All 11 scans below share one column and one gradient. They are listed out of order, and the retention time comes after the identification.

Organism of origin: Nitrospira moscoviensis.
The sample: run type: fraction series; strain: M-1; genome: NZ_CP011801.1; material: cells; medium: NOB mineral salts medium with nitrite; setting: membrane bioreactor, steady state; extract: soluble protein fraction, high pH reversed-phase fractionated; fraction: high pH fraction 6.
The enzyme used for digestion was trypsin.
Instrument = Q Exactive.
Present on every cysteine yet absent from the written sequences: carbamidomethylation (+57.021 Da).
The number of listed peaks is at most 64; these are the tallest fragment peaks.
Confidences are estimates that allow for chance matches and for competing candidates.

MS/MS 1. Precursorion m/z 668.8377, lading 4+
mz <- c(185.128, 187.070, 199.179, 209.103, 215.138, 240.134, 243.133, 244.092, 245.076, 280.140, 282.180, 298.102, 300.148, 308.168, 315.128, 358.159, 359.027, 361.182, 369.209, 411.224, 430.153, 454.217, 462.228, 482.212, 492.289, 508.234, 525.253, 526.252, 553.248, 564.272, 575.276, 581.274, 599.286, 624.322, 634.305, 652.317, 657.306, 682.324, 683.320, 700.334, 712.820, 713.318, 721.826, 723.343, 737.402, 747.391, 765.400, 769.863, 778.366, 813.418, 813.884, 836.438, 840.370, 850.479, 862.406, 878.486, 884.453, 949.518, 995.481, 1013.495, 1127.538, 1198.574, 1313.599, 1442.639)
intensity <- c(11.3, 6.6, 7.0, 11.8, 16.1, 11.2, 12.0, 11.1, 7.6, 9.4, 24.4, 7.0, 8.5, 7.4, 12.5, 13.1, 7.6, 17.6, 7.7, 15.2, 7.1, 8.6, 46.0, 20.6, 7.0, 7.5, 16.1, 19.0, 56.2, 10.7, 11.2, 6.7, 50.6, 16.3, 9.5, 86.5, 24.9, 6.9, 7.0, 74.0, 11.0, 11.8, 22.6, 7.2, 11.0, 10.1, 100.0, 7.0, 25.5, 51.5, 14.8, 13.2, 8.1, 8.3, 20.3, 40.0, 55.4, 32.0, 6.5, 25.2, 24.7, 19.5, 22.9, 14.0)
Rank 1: SWAHAVLIAPALEDANEALTHTADR (prob. 99%)
Explained peaks: 185.128 int(IA) | 187.070 int(DA) | 209.103 int(AH) | 215.138 int(LT) | 240.134 int(APA) | 243.133 int(LE) | 244.092 int(NE) | 245.076 int(ED) | 280.140 int(AHA) | 282.180 int(IAP) | 300.148 y5++ | 308.168 int(HAV) | 315.128 int(ANE) | 358.159 int(LED) | 361.182 y3 | 411.224 int(PALE) | 430.153 int(EDAN) | 454.217 a4 | 462.228 y4 | 482.212 b4 | 525.253 a5 | 553.248 b5 | 564.272 y10++ | 575.276 y16+++ | 581.274 y5-H2O | 599.286 y5 | 624.322 a6 | 634.305 b6-H2O | 652.317 b6 | 657.306 y12++ | 682.324 y6-H2O | 700.334 y6 | 712.820 y13-H2O++ | 713.318 y13-NH3++ | 721.826 y13++ | 737.402 a7 | 747.391 b7-H2O | 765.400 b7 | 778.366 y14++ | 813.418 y7 | 813.884 y15++ | 862.406 y16++ | 878.486 b8 | 884.453 y8 | 949.518 b9 | 995.481 y9-H2O | 1013.495 y9 | 1127.538 y10 | 1198.574 y11 | 1313.599 y12 | 1442.639 y13
Recorded at 86.1 min

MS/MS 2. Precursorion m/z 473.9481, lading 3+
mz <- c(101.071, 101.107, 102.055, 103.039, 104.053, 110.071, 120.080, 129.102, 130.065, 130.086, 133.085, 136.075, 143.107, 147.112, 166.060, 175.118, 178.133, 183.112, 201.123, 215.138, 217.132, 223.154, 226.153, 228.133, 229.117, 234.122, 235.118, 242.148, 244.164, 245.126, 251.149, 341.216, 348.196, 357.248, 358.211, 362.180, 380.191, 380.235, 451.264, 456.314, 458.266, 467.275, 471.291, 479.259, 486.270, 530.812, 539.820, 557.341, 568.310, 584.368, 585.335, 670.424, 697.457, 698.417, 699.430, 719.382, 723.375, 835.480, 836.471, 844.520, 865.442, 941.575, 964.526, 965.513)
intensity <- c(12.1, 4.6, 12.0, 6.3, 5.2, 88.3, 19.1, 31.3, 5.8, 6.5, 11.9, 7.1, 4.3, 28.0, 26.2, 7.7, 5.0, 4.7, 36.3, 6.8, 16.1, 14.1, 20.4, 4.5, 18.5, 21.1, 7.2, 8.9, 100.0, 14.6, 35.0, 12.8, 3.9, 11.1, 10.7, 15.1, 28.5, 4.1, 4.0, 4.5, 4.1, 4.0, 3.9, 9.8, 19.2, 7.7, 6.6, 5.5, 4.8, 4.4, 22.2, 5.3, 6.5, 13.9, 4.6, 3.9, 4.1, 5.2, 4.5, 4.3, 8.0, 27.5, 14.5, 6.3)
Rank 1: VEIHPFLQVLPK (prob. 99%)
Explained peaks: 101.071 Q immonium | 101.107 K immonium | 102.055 E immonium | 110.071 H immonium | 120.080 F immonium | 129.102 y1-H2O | 130.086 y1-NH3 | 147.112 y1 | 201.123 a2 | 217.132 int(PF-CO) | 223.154 int(IH-CO) | 226.153 y2-H2O | 228.133 int(QV) | 229.117 b2 | 235.118 int(HP) | 242.148 int(LQ) | 244.164 y2 | 245.126 int(PF) | 251.149 int(IH) | 341.216 int(LQV) | 357.248 y3 | 358.211 int(PFL) | 362.180 int(EIH-H2O) | 380.191 int(EIH) | 451.264 a4 | 456.314 y4 | 471.291 y8++ | 479.259 b4 | 486.270 int(PFLQ) | 539.820 y9++ | 584.368 y5 | 585.335 int(PFLQV) | 697.457 y6 | 698.417 int(PFLQVL) | 723.375 b6 | 836.471 b7 | 844.520 y7 | 941.575 y8 | 964.526 b8
Recorded at 66.0 min

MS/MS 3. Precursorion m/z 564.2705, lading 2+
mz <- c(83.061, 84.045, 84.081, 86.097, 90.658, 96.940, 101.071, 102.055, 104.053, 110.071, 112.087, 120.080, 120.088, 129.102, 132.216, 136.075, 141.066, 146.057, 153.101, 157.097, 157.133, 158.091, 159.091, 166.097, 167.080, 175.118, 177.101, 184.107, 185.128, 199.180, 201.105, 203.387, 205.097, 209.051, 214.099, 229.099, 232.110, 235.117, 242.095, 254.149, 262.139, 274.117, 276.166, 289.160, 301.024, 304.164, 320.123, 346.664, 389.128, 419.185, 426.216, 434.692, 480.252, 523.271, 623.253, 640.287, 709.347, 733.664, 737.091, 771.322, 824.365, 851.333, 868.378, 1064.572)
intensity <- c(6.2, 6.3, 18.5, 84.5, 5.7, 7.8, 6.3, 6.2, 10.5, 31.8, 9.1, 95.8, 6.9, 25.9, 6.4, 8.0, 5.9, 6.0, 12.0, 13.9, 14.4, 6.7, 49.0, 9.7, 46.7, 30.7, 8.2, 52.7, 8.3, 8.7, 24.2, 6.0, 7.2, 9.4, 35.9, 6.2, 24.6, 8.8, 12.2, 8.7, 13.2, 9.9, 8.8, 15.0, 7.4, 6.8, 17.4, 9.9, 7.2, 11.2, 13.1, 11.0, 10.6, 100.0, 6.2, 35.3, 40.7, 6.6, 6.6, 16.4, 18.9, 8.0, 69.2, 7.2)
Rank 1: VGFDWPHNR (prob. 99%)
Explained peaks: 110.071 H immonium | 112.087 R-NH3 immonium | 120.080 F immonium | 129.102 a2 | 157.097 b2 | 158.091 y1-NH3 | 159.091 W immonium | 175.118 y1 | 177.101 int(GF-CO) | 205.097 int(GF) | 235.117 int(PH) | 262.139 y4++ | 276.166 a3 | 289.160 y2 | 304.164 b3 | 320.123 int(GFD) | 346.664 y5-NH3++ | 419.185 b4 | 426.216 y3 | 523.271 y4 | 709.347 y5 | 824.365 y6
Another precursor seems to contribute: QMPMCGFTR [z=2] - 480.252 y4 | 640.287 y5 | 771.322 y6 | 868.378 y7
Recorded at 41.8 min

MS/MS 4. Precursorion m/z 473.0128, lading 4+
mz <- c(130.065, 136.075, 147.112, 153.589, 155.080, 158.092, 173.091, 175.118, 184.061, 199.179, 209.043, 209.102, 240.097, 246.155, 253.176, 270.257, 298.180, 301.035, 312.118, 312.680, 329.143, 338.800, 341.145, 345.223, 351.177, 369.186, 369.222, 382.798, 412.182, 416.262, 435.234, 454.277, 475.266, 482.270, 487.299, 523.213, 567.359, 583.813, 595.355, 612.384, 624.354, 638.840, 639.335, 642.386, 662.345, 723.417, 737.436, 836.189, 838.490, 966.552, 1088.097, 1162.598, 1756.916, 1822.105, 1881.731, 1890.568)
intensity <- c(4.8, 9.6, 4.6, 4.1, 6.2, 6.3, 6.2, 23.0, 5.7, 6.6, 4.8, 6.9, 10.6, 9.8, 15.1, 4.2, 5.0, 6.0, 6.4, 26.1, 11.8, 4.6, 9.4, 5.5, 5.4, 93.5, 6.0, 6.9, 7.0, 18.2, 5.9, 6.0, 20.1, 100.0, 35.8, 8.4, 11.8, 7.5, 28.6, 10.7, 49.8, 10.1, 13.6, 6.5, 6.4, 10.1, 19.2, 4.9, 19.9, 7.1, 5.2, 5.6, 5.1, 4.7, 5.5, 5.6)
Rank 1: RPDLLQAEQTLHAAVAR (prob. 99%)
Explained peaks: 158.092 y1-NH3 | 175.118 y1 | 209.102 int(HA) | 246.155 y2 | 298.180 b5++ | 312.680 y6++ | 329.143 int(QAE) | 345.223 y3 | 351.177 b3-H2O | 369.186 b3 | 369.222 y7++ | 416.262 y4 | 454.277 a4 | 475.266 y9-NH3++ | 482.270 b4 | 487.299 y5 | 567.359 a5 | 583.813 y11++ | 595.355 b5 | 624.354 y6 | 638.840 y12-H2O++ | 639.335 y12-NH3++ | 723.417 b6 | 737.436 y7 | 838.490 y8 | 966.552 y9
Recorded at 61.8 min

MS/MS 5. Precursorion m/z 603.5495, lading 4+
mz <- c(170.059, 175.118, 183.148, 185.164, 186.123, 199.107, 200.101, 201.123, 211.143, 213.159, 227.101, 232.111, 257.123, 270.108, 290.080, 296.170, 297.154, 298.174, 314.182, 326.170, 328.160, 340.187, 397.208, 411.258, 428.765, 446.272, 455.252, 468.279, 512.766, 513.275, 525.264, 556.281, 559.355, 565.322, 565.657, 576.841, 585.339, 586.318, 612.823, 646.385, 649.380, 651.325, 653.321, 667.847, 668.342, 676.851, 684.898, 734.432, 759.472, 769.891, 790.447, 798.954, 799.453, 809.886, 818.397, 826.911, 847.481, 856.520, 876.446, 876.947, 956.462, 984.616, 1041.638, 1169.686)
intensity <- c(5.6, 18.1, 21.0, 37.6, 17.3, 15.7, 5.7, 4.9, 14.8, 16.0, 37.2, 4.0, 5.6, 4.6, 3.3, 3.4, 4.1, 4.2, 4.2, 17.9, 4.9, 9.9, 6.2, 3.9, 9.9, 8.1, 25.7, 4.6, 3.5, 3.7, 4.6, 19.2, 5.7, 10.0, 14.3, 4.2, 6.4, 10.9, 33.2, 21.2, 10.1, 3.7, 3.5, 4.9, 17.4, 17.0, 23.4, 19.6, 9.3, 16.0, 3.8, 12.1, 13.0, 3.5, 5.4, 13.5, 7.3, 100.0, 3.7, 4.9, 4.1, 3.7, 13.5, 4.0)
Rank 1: LVASECVNWQLSDLQAEHRR (prob. 99%)
Explained peaks: 175.118 y1 | 185.164 a2 | 213.159 b2 | 326.170 y5-NH3++ | 455.252 y7++ | 468.279 y3 | 512.766 y8++ | 556.281 y9++ | 612.823 y10++ | 651.325 y5-NH3 | 667.847 y11-H2O++ | 668.342 y11-NH3++ | 676.851 y11++ | 769.891 y12++ | 818.397 y13-NH3++ | 826.911 y13++ | 876.446 y14++ | 876.947 y14++ isotope | 956.462 y15++
Another precursor seems to contribute: LPEVAGAQGKPLSISALR [z=3] - 211.143 b2 | 340.187 b3 | 446.272 y4 | 559.355 y5 | 646.385 y6 | 759.472 y7 | 856.520 y8 | 984.616 y9 | 1041.638 y10
Recorded at 58.7 min

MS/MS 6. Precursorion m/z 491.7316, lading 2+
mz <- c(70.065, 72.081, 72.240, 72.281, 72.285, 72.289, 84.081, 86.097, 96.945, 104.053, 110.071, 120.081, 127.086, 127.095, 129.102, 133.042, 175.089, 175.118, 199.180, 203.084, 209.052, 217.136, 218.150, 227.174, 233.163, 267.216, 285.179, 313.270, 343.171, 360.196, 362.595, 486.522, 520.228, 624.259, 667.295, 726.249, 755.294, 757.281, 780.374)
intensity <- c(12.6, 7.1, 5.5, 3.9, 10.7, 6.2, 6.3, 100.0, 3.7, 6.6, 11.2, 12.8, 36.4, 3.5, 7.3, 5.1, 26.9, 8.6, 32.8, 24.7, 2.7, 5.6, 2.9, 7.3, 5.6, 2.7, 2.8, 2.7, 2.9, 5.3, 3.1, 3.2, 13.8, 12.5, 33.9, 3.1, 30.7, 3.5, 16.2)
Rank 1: AMIFCQGR (prob. 99%)
Explained peaks: 86.097 L/I immonium | 104.053 M immonium | 120.081 F immonium | 133.042 C(cam) immonium | 175.089 a2 | 175.118 y1 | 203.084 b2 | 343.171 y3-NH3 | 360.196 y3 | 520.228 y4 | 667.295 y5 | 780.374 y6
Recorded at 34.0 min

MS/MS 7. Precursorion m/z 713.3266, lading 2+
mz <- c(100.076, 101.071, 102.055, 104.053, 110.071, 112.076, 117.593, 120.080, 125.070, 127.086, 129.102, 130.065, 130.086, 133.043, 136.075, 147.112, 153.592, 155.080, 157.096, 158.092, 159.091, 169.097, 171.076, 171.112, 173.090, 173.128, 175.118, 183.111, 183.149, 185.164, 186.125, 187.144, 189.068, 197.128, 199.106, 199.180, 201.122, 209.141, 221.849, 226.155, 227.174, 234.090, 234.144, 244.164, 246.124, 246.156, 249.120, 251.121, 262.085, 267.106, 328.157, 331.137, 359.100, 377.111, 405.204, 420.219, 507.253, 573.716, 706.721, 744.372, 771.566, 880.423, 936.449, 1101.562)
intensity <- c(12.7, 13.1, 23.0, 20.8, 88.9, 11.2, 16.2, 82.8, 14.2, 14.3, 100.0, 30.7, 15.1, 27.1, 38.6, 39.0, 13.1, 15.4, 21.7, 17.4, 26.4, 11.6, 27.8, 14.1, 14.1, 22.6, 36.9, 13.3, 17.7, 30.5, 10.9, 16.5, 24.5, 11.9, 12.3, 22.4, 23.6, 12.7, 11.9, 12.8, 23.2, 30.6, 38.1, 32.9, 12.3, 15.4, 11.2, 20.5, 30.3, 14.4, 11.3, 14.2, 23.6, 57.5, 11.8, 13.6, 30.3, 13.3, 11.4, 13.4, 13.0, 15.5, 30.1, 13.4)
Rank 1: CTDLGCLVSWSK (prob. 99%)
Explained peaks: 129.102 y1-H2O | 130.086 y1-NH3 | 133.043 a1 | 147.112 y1 | 159.091 W immonium | 234.090 a2 | 234.144 y2 | 262.085 b2 | 359.100 b3-H2O | 377.111 b3 | 420.219 y3 | 507.253 y4 | 936.449 y8
Recorded at 71.2 min

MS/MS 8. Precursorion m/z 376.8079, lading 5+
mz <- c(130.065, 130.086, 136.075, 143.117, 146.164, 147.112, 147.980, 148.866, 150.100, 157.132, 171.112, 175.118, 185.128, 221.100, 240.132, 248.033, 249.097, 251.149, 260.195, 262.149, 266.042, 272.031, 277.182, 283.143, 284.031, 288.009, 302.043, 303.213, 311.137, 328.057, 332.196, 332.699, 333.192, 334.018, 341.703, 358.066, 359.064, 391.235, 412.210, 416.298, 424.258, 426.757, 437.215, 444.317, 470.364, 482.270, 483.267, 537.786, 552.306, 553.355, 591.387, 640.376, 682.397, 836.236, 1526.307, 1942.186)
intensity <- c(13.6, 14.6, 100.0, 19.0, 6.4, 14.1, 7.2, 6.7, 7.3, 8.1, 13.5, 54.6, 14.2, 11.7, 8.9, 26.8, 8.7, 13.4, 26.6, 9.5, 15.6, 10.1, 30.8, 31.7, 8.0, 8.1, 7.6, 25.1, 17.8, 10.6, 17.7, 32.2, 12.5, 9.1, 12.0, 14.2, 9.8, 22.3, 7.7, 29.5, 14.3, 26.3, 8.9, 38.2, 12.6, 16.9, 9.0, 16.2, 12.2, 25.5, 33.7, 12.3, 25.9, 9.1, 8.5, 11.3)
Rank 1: QKLAAQMEQAVEHLKR (prob. 99%)
Explained peaks: 175.118 y1 | 240.132 b2-NH3 | 277.182 y4++ | 303.213 y2 | 332.699 y5-H2O++ | 333.192 y5-NH3++ | 341.703 y5++ | 391.235 y6++ | 416.298 y3 | 424.258 b4-NH3 | 426.757 y7++ | 437.215 int(AVEH) | 482.270 y8-NH3++ | 553.355 y4 | 640.376 b6 | 682.397 y5
Recorded at 49.5 min

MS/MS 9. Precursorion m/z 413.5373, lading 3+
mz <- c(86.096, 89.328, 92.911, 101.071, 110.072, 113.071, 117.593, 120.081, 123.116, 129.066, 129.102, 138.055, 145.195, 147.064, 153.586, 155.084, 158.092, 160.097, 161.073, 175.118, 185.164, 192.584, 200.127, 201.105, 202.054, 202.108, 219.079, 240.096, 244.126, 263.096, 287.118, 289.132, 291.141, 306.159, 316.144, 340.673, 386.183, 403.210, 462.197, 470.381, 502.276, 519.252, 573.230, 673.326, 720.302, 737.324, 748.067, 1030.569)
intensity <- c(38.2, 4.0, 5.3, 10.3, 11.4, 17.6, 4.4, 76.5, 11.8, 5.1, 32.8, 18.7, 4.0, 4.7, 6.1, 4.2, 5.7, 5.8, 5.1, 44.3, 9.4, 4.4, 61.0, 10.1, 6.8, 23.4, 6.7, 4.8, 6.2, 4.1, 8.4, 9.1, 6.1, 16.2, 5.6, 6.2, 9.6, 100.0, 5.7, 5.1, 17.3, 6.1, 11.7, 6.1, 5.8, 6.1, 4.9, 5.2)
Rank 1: AM(+15.99)KDFQVPMR (prob. 99%)
Explained peaks: 101.071 Q immonium | 120.081 F immonium | 153.586 y2++ | 158.092 y1-NH3 | 175.118 y1 | 202.108 y3++ | 219.079 b2 | 244.126 int(KD) | 289.132 y2-NH3 | 306.159 y2 | 386.183 y3-NH3 | 403.210 y3 | 462.197 b4 | 502.276 y4 | 519.252 int(KDFQ) | 673.326 b6-CH4SO | 720.302 b6-NH3 | 737.324 b6
Recorded at 30.2 min

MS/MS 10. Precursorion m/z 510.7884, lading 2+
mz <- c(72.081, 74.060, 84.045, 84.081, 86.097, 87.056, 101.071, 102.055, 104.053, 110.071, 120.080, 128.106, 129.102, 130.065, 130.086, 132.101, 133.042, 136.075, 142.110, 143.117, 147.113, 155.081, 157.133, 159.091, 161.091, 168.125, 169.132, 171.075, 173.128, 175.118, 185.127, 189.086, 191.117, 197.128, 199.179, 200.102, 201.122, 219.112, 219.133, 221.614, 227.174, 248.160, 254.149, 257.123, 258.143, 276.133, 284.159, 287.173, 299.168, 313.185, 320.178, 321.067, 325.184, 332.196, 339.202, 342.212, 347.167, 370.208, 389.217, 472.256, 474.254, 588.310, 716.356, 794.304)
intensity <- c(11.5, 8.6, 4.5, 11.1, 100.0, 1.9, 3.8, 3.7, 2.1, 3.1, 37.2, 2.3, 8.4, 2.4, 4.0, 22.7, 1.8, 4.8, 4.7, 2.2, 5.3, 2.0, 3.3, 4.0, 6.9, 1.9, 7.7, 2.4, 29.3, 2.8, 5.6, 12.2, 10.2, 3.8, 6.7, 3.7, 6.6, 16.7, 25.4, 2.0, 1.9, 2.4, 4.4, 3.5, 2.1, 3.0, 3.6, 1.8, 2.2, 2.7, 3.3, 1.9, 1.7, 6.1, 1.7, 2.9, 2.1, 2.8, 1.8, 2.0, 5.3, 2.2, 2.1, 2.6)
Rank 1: FALAQGITSL (prob. 99%)
Explained peaks: 74.060 T immonium | 84.045 Q-NH3 immonium | 86.097 L/I immonium | 101.071 Q immonium | 120.080 F immonium | 132.101 y1 | 157.133 int(AL-CO) | 161.091 int(TS-CO) | 171.075 int(TS-H2O) | 185.127 int(AL) | 189.086 int(TS) | 191.117 a2 | 200.102 int(AQ) | 201.122 y2-H2O | 219.112 b2 | 219.133 y2 | 257.123 int(AQG) | 299.168 int(QGI) | 313.185 int(LAQ) | 320.178 y3 | 332.196 b3 | 370.208 int(LAQG) | 588.310 b6
Recorded at 85.6 min

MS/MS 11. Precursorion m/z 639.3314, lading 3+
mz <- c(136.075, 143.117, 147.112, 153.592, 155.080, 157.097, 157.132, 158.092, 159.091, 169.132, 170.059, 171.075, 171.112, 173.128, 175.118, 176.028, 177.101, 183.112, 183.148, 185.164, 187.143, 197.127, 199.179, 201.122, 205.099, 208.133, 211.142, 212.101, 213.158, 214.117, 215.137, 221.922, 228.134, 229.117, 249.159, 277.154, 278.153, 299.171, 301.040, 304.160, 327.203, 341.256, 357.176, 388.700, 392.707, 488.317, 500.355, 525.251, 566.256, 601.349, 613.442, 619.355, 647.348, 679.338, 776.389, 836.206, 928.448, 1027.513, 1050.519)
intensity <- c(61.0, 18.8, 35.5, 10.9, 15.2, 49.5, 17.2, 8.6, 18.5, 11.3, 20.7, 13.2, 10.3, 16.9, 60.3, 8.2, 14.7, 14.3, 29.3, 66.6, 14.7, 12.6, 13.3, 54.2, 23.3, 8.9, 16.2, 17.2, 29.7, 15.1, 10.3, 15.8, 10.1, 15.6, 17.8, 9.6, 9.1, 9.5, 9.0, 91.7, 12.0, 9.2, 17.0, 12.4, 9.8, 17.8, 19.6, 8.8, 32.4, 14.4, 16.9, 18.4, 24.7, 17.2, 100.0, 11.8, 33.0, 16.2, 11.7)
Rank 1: DLQAGWKEVLPLFDER (prob. 99%)
Explained peaks: 158.092 y1-NH3 | 159.091 W immonium | 175.118 y1 | 201.122 a2 | 229.117 b2 | 304.160 y2 | 357.176 b3 | 388.700 y6++ | 566.256 y4 | 679.338 y5 | 776.389 y6 | 928.448 b8 | 1027.513 b9
Recorded at 97.4 min